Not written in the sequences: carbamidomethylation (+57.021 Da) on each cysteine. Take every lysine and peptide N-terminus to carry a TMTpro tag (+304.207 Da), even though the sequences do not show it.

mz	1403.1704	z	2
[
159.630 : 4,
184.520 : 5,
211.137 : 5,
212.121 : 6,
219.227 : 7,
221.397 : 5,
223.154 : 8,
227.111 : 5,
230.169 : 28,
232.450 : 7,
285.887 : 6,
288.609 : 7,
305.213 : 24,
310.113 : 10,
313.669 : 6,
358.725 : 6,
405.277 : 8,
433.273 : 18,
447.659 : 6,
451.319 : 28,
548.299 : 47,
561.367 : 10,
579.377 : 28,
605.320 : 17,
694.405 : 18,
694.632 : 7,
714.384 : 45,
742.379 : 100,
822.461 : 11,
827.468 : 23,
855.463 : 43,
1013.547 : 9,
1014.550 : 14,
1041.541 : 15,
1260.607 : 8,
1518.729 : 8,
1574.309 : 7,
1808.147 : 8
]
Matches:
- QDGHLWCSTTSNYEQDQK	confident, 99%
Modifications: only the fixed ones; Chemical formula: C107[13C]14H183N29[15N]4O41S; Calculated monoisotopic mass: 2804.3321 Da; Precursor error: -2.1 ppm; Matched intensity: 74%; Bond coverage: 10 of 17; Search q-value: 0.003; Observed mass: 2804.326 Da; Stretches of unproven order: C7-E14
Peak labels:
ion	m/z
cleaved tag	305.213
int. DGH	310.113
a1	405.277
b1	433.273
y1	451.319
b2	548.299
y2-H2O	561.367
y2	579.377
b3	605.320
y3	694.405
a4	714.384
b4	742.379
y4	822.461
a5	827.468
b5	855.463
a6	1013.547
b6	1041.541

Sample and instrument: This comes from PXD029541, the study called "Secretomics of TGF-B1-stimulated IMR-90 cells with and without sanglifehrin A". The sample derives from Homo sapiens. Experimental condition: strain: IMR-90; material: lung fibroblast culture supernatant (secretome); method: TMT multiplexed, Orbitrap Fusion Lumos; extract: tryptic peptides. Digestion of the proteins employed trypsin.